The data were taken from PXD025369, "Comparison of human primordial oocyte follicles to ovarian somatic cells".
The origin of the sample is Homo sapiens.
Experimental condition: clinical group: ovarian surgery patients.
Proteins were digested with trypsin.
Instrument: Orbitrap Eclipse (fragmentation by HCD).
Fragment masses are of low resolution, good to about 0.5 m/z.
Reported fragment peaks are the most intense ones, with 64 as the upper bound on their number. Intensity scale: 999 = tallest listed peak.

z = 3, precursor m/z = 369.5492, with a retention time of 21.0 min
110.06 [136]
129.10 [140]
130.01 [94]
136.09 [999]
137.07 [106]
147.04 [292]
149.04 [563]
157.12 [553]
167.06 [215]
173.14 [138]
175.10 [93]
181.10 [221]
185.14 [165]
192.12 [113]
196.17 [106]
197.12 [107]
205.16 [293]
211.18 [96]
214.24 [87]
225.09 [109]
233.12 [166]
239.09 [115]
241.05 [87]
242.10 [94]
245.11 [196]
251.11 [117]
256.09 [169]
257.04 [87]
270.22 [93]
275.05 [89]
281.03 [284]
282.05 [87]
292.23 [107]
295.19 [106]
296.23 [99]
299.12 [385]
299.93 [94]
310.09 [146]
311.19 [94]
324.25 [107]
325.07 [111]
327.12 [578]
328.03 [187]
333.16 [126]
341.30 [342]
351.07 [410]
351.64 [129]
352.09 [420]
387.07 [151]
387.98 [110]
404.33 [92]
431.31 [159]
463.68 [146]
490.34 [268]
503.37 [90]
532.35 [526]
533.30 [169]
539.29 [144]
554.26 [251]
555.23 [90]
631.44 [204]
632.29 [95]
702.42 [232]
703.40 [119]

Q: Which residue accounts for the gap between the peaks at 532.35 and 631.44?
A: For a gap of 99.09, the match is valine (V), with residue mass 99.07.

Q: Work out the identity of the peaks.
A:
- y1, 147.04
- y3, 431.31
- y4, 532.35
- y5, 631.44
- y6, 702.42
- y6++, 352.09
- b2, 292.23
- y1-H2O, 129.10
- imm Y, 136.09
- y4 iso1, 533.30
- y5 iso1, 632.29
- y6 iso1, 703.40

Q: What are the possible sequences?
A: YQLAVTQRK
How sure: 0.99

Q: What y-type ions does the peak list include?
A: y1, y3, y4, y5 and y6.

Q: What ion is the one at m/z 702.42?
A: m/z: 702.42 | Ion: y6 | Description: the last 6 residues (AVTQRK), charge 1+